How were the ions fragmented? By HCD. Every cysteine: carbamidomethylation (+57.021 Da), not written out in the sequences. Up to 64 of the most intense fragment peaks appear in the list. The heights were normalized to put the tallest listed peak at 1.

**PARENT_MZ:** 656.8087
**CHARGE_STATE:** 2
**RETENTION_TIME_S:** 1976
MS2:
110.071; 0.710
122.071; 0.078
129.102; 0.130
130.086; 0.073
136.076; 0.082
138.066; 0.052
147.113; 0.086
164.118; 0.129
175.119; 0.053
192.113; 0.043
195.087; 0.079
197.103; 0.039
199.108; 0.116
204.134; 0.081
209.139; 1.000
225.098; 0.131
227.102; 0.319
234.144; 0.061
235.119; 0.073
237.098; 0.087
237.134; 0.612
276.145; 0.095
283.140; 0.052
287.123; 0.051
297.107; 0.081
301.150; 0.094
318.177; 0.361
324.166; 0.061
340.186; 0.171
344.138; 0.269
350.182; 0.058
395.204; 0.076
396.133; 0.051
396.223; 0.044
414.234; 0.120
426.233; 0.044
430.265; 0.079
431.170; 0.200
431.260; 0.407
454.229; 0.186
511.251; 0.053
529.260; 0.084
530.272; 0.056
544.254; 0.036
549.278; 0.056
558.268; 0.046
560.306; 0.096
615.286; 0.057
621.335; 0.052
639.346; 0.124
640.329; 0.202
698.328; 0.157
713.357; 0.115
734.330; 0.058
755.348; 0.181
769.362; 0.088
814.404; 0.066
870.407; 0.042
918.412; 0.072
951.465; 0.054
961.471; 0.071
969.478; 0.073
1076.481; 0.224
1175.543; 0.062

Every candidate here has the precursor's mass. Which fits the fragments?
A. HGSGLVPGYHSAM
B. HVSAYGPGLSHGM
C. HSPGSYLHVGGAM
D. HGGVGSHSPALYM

Answer: B

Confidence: 0.99
Annotation:
y3	344.138
y4	431.170
y5	544.254
y7	698.328
y8	755.348
y9	918.412
y11	1076.481
y12	1175.543
b2	237.134
b3	324.166
b4	395.204
b5	558.268
b6	615.286
b8	769.362
b10	969.478
b10-H2O	951.465
a2	209.139
a5	530.272
internal HG	195.087
internal SH-CO	197.103
internal SH	225.098
internal PGLSHG	549.278
Imm-H	110.071
Imm-Y	136.076